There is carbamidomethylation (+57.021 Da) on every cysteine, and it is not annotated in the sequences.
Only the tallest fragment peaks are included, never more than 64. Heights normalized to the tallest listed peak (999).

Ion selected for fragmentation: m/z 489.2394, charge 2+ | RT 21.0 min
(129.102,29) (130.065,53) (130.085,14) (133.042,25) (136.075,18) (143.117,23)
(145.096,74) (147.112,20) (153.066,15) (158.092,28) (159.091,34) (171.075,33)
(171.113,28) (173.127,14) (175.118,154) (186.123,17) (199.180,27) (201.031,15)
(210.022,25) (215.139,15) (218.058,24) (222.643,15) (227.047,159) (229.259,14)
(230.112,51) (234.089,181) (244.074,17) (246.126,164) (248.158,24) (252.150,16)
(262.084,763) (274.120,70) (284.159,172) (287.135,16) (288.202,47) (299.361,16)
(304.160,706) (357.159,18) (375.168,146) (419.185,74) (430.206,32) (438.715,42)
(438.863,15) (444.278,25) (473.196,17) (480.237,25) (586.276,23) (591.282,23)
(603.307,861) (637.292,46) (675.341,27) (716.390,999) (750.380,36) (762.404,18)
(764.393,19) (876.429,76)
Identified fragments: 175.118 = y1 +R, 304.160 = y2 +E, 419.185 = y3 +D, 603.307 = y5 +LA, 716.390 = y6 +I, 438.715 = y7^2 +C, 262.084 = b2 +TC, 375.168 = b3 +I, 158.092 = y1-NH3, 287.135 = y2-NH3, 473.196 = y4-NH3, 586.276 = y5-NH3, 244.074 = b2-H2O, 357.159 = b3-H2O, 234.089 = a2, 480.237 = parent-H2O^2, 246.126 = internal CI-CO, 274.120 = internal CI, 133.042 = imm(C(cam))
Peptide: TCILADER
ID confidence: very high, 99%
Modified residues: only the fixed ones
Calculated monoisotopic mass: 976.4648 Da
Precursor error: -0.5 ppm
Explained intensity: 77%
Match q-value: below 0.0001
Protein match: NOmpA Homolog (Drosophila nompA: no mechanoreceptor potential A) (noah-1, Q8T3B7)
Location: 254-261
Species: Caenorhabditis elegans
Measured neutral mass: 976.464 Da

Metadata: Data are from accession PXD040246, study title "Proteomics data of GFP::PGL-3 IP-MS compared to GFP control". Source species: Caenorhabditis elegans. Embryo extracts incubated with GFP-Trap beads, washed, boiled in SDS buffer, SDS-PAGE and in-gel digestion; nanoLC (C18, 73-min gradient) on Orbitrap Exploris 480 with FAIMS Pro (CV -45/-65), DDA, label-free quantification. Recorded for this sample: material: embryos; treatment: heat stress (26 °C); extract: GFP-Trap immunoprecipitation. The protease used was trypsin. Instrument and fragmentation method: Orbitrap Exploris 480, HCD.